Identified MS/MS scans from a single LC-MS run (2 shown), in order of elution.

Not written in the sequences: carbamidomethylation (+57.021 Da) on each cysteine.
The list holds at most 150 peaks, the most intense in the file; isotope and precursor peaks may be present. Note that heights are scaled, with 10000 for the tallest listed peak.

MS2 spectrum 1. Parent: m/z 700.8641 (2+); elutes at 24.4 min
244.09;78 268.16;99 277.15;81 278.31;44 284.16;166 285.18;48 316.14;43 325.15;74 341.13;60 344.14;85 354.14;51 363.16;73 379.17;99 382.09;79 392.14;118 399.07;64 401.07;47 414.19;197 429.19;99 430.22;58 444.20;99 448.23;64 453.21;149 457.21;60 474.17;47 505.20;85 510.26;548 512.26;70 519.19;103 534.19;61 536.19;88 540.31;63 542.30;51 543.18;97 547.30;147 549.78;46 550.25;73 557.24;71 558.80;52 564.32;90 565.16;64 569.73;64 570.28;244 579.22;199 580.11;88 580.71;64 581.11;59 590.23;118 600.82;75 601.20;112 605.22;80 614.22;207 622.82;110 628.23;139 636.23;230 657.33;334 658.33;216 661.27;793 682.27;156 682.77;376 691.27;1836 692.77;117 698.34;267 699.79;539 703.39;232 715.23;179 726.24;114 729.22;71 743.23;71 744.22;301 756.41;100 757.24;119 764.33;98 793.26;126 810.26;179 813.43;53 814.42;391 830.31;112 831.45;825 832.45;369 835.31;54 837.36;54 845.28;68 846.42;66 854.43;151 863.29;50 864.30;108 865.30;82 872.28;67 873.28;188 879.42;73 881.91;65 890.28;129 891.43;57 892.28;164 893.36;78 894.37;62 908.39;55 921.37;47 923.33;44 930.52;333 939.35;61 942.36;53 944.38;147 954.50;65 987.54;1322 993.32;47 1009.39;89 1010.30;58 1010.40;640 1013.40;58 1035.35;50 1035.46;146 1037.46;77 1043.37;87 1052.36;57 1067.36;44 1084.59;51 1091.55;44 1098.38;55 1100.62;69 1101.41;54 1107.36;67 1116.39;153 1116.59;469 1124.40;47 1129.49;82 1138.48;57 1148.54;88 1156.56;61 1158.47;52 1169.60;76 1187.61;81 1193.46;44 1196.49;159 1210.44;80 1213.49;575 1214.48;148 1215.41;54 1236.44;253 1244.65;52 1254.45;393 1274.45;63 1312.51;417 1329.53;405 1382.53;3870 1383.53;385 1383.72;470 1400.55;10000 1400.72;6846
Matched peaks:
414.19	b5
448.23	y4
453.21	b6-H2O
547.30	y5
558.80	y11 2+
570.28	b7
622.82	y13 2+
698.34	b8
703.39	y7
813.43	y8-H2O
814.42	y8-NH3
831.45	y8
832.45	y8 isotope
854.43	b10
930.52	y9
987.54	y10
1116.59	y11
1169.60	y12-H2O
1187.61	y12
1400.72	parent
Best match: VGGAEGVQGVVDSVK (prob. 90%)
Chemical formula: C59H101N17O22
Monoisotopic mass: 1399.7307 Da
Share of listed intensity explained: 28%
Bond coverage: 9 of 14
From protein: SNF7 family protein (PDIGIT_LOCUS102, A0A9W4U3M9)
Residues: 397-411

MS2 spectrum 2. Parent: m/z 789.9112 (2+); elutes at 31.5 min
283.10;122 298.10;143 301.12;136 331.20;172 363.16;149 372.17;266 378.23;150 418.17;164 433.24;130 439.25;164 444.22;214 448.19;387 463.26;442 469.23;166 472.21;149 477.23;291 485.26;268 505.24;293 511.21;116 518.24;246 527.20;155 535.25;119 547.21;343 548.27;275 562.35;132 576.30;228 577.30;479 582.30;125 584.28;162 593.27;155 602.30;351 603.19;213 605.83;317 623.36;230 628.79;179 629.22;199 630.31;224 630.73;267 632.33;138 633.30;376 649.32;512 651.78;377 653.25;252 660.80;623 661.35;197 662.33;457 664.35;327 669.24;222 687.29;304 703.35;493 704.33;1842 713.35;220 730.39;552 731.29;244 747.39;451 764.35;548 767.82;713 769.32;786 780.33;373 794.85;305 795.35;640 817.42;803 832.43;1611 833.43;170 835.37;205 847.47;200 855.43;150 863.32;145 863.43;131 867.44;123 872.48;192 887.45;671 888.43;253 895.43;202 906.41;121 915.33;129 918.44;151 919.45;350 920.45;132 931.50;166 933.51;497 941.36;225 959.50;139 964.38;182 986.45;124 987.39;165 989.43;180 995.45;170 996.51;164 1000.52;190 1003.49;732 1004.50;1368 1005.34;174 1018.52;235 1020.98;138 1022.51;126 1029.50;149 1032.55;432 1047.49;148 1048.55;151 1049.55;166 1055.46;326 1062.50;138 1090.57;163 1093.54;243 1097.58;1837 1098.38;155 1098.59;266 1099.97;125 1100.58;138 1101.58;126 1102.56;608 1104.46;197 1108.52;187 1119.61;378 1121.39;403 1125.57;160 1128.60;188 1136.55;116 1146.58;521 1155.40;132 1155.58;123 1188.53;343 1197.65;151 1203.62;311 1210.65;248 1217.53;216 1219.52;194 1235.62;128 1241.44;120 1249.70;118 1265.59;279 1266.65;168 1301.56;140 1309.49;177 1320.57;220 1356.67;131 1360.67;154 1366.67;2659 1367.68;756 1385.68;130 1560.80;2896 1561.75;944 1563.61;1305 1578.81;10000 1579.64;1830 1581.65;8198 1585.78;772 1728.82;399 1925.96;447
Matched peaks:
433.24	b4
602.30	y13 2+
630.31	b7-H2O
662.33	y6
832.43	y8
833.43	y8 isotope
931.50	y9
1032.55	y10
1048.55	b11
1049.55	b11 isotope
1146.58	y12
1203.62	y13
1366.67	y14
1367.68	y14 isotope
Best match: LVYGGGTVGLMGEVAR (prob. 90%)
Chemical formula: C69H115N19O21S
Monoisotopic mass: 1577.8236 Da
Share of listed intensity explained: 11%
Bond coverage: 8 of 15
From protein: Lysine decarboxylase-like protein-like protein (PDIGIT_LOCUS4136, A0A9W4XJT7)
Residues: 45-60

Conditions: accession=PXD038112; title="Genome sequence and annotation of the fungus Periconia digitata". This one is from Periconia digitata. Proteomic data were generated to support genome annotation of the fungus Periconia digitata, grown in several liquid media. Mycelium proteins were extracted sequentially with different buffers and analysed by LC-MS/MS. The sample: strain: Y3 (CNCM I-4278); material: mycelium. The proteins had been digested by trypsin. Acquired on timsTOF Pro.